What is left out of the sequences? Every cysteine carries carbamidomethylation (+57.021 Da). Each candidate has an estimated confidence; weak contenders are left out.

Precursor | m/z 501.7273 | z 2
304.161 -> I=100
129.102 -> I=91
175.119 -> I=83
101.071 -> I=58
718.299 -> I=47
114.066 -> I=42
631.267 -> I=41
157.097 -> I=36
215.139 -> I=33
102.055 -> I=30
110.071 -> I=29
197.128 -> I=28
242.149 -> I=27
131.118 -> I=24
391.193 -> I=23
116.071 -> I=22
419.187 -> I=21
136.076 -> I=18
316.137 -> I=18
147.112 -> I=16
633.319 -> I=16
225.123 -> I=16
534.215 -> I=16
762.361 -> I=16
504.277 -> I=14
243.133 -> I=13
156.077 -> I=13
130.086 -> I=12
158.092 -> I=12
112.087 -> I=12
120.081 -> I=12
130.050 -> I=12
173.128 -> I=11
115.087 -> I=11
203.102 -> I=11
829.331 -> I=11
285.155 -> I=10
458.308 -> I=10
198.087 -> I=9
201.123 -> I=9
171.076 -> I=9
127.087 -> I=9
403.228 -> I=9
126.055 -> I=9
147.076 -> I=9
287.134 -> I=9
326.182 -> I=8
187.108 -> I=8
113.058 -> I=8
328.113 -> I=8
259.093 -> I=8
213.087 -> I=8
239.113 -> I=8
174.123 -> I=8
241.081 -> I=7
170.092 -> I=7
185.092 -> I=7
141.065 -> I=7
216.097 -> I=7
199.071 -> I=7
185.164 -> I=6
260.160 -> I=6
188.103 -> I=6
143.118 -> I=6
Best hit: [+43.0058]-LQSPDDER (confidence 0.90)
PTMs: carbamylation on the N-terminus | Elemental formula: C39H63N13O18 | Monoisotopic mass: 1001.4414 Da | Matched intensity: 53% | Bond coverage: 7 of 7
Fragment ions:
y1+	175.12
y2+	304.16
y3+	419.19
y4+	534.22
y5+	631.27
y5++	316.14
y6+	718.30
b1+	157.10
b2+	285.16
y1-NH3+	158.09
y2-NH3+	287.13
y7-NH3+	829.33
a1+	129.10
SP internal	185.09
QS-CO internal	188.10
QS-H2O internal	198.09
PD internal	213.09
QS internal	216.10
PDD internal	328.11
imm. Q	101.07
imm. E	102.06
imm. R-NH3	112.09

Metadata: Cleaved with trypsin.